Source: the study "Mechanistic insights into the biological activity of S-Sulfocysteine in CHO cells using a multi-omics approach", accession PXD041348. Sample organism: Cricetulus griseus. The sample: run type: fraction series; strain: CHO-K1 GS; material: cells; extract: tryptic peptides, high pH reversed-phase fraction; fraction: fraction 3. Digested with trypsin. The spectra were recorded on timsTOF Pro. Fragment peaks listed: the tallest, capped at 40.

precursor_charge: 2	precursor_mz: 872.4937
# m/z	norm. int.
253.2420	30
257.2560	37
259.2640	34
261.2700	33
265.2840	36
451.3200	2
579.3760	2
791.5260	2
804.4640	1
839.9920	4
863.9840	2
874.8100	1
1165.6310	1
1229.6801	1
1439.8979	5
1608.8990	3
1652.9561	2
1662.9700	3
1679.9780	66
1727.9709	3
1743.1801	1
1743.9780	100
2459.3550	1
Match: (+42.01)-M(+15.99)DK(+304.21)SELVQK(+304.21), 90%
Mods: acetylation on the N-terminus, oxidation on M1, a TMTpro tag on K3 and a TMTpro tag on K9 | Elemental formula: C63[13C]14H132N14[15N]4O24S | Calculated monoisotopic mass: 1742.9734 Da | Intensity explained: 30% | Bond coverage: 4 of 8 | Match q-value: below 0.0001 | Order taken from the database: M1-D2, K3-E5, L6-V7
Peak labels: 1743.9780 = parent, 1439.8979 = y7, 863.9840 = parent-NH3^2, 451.3200 = y1, 791.5260 = y4, 579.3760 = y2